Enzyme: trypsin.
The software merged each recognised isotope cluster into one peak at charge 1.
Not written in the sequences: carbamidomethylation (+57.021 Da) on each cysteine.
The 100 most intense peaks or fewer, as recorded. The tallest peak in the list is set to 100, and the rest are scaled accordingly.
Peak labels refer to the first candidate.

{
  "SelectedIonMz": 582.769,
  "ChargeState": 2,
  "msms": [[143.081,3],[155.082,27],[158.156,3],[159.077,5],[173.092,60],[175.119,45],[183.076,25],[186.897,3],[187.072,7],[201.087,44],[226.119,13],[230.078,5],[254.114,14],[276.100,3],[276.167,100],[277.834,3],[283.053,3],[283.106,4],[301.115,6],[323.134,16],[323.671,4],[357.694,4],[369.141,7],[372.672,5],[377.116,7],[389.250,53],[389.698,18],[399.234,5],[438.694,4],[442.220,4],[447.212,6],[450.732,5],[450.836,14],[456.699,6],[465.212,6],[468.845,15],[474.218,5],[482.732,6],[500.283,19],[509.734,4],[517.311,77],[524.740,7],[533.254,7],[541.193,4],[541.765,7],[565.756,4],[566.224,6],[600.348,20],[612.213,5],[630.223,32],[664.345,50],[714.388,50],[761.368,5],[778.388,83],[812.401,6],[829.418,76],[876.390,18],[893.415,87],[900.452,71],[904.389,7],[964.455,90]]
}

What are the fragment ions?
int(AA) at 143.081, int(AD-CO) at 159.077, a2 at 173.092, y1 at 175.119, b2-H2O at 183.076, int(AD) at 187.072, b2 at 201.087, int(DN) at 230.078, b3-H2O at 254.114, int(M(ox)Q) at 276.100, y2 at 276.167, int(ADN) at 301.115, y5-H2O^2 at 323.671, b4-H2O at 369.141, int(DNM(ox)) at 377.116, y3 at 389.250, y6^2 at 389.698, y7-NH3^2 at 438.694, y7^2 at 447.212, y8-CH4SO^2 at 450.732, y8-NH3^2 at 474.218, y8^2 at 482.732, y4-NH3 at 500.283, y9-NH3^2 at 509.734, y4 at 517.311, y5-CH4SO at 600.348, b6-H2O at 630.223, y5 at 664.345, y6-CH4SO at 714.388, y6-NH3 at 761.368, y6 at 778.388, y7-CH4SO at 829.418, y7-NH3 at 876.390, y7 at 893.415, y8-CH4SO at 900.452, y8 at 964.455

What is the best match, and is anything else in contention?
1) EAADNM(ox)QLTR (confidence 99%)

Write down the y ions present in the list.
y1, y2, y3, y4, y5, y6, y7 and y8.

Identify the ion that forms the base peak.
m/z 276.167: y2, the last 2 residues (TR), charge 1+.